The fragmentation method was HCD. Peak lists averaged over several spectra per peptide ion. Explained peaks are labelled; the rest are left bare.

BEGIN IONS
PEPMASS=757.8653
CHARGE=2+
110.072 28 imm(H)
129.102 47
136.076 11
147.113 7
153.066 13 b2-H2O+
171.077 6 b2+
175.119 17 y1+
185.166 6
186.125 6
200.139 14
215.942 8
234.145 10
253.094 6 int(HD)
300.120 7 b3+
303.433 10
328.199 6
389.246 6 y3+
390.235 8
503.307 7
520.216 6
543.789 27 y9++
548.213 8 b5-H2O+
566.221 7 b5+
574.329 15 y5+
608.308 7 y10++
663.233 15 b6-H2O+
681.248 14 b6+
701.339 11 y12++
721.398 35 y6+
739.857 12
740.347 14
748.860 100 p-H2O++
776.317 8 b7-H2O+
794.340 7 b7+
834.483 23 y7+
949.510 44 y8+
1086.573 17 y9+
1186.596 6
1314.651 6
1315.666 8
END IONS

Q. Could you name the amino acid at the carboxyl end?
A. Residue: arginine (R).

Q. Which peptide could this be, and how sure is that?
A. [+42.0106]-AGEEHDIFANTLR
Confidence in the match: very high, 99%

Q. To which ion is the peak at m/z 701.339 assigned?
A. The ion y12++ accounts for m/z 701.339: the last 12 residues (GEEHDIFANTLR), charge 2+.

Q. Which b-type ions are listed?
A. b2, b3, b5, b6 and b7.

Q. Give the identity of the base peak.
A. mz=748.860; ion=p-H2O++; description=the whole peptide after loss of water